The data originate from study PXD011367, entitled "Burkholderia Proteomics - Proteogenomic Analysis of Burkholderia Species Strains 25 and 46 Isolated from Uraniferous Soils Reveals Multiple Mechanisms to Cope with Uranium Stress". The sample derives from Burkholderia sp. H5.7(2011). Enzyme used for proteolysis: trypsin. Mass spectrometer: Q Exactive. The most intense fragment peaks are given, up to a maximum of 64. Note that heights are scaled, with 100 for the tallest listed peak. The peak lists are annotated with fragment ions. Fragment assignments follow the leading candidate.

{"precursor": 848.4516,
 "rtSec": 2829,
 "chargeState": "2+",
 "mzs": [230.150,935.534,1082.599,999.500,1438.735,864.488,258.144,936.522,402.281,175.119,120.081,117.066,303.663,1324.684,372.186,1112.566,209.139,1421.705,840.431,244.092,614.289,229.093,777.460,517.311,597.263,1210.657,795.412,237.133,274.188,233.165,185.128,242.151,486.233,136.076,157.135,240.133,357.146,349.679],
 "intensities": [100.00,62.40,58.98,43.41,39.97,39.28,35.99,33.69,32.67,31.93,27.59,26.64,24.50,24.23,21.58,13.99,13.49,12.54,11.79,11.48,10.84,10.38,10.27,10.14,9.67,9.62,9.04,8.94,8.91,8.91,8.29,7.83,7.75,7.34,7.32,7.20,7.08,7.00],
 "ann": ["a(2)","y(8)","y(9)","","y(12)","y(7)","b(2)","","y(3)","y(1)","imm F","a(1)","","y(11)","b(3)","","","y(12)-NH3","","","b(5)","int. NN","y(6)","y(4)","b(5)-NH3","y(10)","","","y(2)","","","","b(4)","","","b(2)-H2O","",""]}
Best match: [+57.0215]-SLNNQFASFIDKVR
Conf.: low
Precursor neutral mass: 1694.889 Da